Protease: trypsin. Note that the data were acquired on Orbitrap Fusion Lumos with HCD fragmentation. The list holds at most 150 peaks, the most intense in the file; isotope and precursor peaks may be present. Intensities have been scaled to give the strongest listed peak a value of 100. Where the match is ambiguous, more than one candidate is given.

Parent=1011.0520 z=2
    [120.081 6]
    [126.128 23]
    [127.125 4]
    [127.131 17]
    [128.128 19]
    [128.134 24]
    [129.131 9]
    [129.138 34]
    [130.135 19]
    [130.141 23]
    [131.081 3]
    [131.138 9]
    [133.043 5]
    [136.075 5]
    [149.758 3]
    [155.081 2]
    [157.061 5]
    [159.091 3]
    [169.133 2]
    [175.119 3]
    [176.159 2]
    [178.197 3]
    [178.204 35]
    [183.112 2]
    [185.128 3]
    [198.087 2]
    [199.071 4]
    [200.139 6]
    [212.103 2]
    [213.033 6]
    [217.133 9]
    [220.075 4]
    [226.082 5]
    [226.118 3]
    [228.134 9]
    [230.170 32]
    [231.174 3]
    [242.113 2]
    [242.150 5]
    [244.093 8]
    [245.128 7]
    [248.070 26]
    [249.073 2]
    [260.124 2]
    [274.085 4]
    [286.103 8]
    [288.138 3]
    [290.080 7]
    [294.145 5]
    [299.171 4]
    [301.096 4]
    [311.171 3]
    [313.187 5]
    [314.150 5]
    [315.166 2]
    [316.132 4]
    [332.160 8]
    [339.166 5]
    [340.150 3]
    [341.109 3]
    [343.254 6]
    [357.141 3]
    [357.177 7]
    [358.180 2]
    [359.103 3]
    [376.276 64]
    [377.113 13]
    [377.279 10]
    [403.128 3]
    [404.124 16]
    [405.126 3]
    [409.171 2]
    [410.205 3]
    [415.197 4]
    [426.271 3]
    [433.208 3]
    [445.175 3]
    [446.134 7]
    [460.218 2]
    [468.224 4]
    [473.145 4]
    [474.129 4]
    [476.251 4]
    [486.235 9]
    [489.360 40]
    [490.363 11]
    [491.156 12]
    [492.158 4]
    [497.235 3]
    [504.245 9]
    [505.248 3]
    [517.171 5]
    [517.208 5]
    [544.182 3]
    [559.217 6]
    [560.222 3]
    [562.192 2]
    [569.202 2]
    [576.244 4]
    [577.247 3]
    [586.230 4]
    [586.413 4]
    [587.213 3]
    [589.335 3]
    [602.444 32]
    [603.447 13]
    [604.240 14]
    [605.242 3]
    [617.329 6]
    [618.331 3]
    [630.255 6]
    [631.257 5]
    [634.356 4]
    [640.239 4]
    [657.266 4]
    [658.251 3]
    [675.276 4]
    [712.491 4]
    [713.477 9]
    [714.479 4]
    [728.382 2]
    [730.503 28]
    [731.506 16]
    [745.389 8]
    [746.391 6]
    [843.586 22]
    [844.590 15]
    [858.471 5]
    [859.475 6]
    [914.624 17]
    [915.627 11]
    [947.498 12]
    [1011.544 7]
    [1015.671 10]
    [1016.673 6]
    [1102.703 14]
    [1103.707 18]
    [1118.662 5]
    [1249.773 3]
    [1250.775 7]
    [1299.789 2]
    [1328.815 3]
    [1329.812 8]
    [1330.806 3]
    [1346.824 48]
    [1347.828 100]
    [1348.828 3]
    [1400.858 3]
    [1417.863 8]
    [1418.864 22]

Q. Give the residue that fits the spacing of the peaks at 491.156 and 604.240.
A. The observed gap, 113.084, agrees with the residue mass of leucine or isoleucine (L/I), 113.084.

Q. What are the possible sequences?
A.
1. SC(cam)ENLAPFSTALQLLK(tmt) (0.99)

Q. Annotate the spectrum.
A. 120.081 (immonium F); 126.128 (reporter); 127.125 (reporter); 127.131 (reporter); 128.128 (reporter); 128.134 (reporter); 129.131 (reporter); 129.138 (reporter); 130.135 (reporter); 130.141 (reporter); 131.138 (reporter); 133.043 (immonium C(cam)); 185.128 (internal LA); 200.139 (internal NL-CO); 217.133 (internal PF-CO); 220.075 (a2); 226.082 (internal EN-H2O); 228.134 (internal NL); 230.170 (cleaved tag); 231.174 (cleaved tag+i); 242.113 (internal STA-H2O); 242.150 (internal LQ); 244.093 (internal EN); 245.128 (internal PF); 248.070 (b2); 249.073 (b2+i); 260.124 (internal STA); 290.080 (internal C(cam)E); 299.171 (internal NLA); 313.187 (internal ALQ); 314.150 (internal PFS-H2O); 332.160 (internal PFS); 339.166 (internal ENL-H2O); 357.177 (internal ENL); 358.180 (internal ENL+i); 359.103 (b3-H2O); 376.276 (y1); 377.113 (b3); 377.279 (y1+i); 404.124 (internal C(cam)EN); 405.126 (internal C(cam)EN+i); 426.271 (internal ALQL); 433.208 (internal PFST); 473.145 (b4-H2O); 474.129 (b4-NH3); 489.360 (y2); 490.363 (y2+i); 491.156 (b4); 492.158 (b4+i); 504.245 (internal PFSTA); 505.248 (internal PFSTA+i); 517.208 (internal C(cam)ENL); 576.244 (a5); 577.247 (a5+i); 586.230 (b5-H2O); 587.213 (b5-NH3); 602.444 (y3); 603.447 (y3+i); 604.240 (b5); 605.242 (b5+i); 617.329 (internal PFSTAL); 618.331 (internal PFSTAL+i); 657.266 (b6-H2O); 658.251 (b6-NH3); 675.276 (b6); 712.491 (y4-H2O); 713.477 (y4-NH3); 714.479 (y4-NH3+i); 730.503 (y4); 731.506 (y4+i); 843.586 (y5); 844.590 (y5+i); 914.624 (y6); 915.627 (y6+i); 1015.671 (y7); 1016.673 (y7+i); 1102.703 (y8); 1103.707 (y8+i); 1249.773 (y9); 1328.815 (y10-H2O); 1346.824 (y10); 1417.863 (y11)

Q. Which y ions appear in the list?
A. y1, y2, y3, y4, y5, y6, y7, y8, y9, y10 and y11.

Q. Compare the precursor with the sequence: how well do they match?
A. The calculated m/z comes out at 1011.0506, for an error of +1.4 ppm.